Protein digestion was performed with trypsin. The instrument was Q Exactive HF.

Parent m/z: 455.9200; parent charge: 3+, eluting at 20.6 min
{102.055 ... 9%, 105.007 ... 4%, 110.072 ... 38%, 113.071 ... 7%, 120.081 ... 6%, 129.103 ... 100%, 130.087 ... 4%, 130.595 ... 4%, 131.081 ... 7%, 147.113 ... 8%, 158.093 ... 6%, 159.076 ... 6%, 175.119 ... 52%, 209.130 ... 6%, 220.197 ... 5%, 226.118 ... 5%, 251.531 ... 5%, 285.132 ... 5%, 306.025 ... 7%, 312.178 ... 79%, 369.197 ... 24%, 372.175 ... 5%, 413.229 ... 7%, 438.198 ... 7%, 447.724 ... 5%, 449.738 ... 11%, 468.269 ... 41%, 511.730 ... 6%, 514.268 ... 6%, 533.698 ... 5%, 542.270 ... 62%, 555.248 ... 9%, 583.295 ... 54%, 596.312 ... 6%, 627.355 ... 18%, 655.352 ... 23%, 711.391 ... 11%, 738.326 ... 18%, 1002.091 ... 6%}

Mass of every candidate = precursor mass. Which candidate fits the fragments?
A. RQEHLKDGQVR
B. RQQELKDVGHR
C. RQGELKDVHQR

The answer is B. Series b and y, matched ions: 2 for A, 11 for B and 2 for C.

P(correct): 90%
Fragment matches: 175.119: y1, 312.178: y2, 369.197: y3, 468.269: y4, 583.295: y5, 711.391: y6, 413.229: b3, 542.270: b4, 655.352: b5, 449.738: b7^2, 596.312: b10^2, 158.093: y1-17, 627.355: a5, 102.055: Imm-E, 110.072: Imm-H